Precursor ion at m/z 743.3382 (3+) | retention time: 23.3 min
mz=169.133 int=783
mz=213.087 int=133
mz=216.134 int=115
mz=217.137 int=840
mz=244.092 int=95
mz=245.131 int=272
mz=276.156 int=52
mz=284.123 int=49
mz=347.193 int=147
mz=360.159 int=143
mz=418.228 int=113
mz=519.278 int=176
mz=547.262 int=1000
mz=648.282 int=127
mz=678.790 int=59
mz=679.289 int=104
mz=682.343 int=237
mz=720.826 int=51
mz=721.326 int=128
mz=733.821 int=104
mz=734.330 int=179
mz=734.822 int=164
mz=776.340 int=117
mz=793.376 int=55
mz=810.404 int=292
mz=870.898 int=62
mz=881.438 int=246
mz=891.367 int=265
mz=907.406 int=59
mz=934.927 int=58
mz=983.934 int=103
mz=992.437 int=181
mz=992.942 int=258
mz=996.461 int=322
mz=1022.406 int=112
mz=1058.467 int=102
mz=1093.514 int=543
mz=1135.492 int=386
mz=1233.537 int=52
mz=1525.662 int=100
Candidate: LMDQSKTSEDPN(deam)AQYTAAEK, 99%
Chemical formula: C92H146N24O38S
Cleavages seen: 13 of 19
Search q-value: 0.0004
Neutral mass: 2226.993 Da
Order not fixed by the main ion series: L1-M2, S5-K6, T7-D10, E19-K20
Fragment ions: internal-DP 213.087; internal-SK 216.134; a2 217.137; internal-DQ 244.092; b2 245.131; y2 276.156; internal-PN(deam)A 284.123; y3 347.193; b3 360.159; y4 418.228; y5 519.278; y10++ 547.262; y6 682.343; y7-NH3 793.376; y7 810.404; y16++ 870.898; y8 881.438; y17++ 934.927; y18-NH3++ 983.934; y18++ 992.437; y18++ M+1 992.942; y9 996.461; y10 1093.514; b10 1135.492; y14 1525.662

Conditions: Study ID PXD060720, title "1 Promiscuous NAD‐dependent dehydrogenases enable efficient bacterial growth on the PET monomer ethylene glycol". Sample from Paracoccus denitrificans SD1. Recorded for this sample: material: cells. Digestion of the proteins employed trypsin. Run on Orbitrap Exploris 480, fragmented with HCD.